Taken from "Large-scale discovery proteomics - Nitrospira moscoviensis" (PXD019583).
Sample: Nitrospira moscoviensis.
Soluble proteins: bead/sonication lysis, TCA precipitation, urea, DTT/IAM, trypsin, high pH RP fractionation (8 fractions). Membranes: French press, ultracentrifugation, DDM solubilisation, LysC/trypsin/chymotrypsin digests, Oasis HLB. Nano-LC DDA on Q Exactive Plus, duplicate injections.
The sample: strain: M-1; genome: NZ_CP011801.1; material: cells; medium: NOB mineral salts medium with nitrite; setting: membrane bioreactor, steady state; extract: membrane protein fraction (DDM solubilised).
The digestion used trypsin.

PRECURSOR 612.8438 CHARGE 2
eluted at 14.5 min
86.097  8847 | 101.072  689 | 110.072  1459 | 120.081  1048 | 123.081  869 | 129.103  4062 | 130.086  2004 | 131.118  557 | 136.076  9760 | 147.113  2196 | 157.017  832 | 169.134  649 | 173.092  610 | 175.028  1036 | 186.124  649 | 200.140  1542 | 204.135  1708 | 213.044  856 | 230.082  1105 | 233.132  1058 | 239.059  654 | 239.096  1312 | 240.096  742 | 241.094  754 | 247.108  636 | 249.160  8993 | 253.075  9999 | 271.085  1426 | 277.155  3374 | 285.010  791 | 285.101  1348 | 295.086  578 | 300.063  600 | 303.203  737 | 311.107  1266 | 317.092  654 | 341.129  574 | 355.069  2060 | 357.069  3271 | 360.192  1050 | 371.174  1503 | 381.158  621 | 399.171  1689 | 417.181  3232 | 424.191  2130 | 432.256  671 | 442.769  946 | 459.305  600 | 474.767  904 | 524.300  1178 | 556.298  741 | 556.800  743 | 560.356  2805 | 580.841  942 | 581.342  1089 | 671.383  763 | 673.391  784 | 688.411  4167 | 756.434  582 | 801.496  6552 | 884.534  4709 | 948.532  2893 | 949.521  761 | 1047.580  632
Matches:
* LYM[Oxidation]LQTRVGK (very high, 99%)
Calculated mass: 1223.6696 Da | Mass error: +2.8 ppm | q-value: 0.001 | Protein: Pyruvate, phosphate dikinase (ppdK, A0A0K2GF53) | Protein positions: 335-344 | Species: Nitrospira moscoviensis | Observed mass: 1223.673 Da
Marked peaks: immonium Y 136.076, a2 249.160, immonium L/I 86.097, y7 801.496, y8-CH4SO 884.534, y6 688.411, y1-H2O 129.103, b2 277.155, y8 948.532, y5 560.356, y1 147.113, b3 424.191, y1-NH3 130.086, y2 204.135, int(YM[Oxidation]) 311.107, y9-CH4SO^2 524.300, prec-CH4SO^2+i 581.342, b3-CH4SO 360.192, y8-CH4SO^2 442.769, prec-CH4SO^2 580.841, y8^2 474.767, y6-NH3 671.383, y9^2+i 556.800, y9^2 556.298, y3 303.203, immonium Q 101.072, y2-H2O 186.124, y4 459.305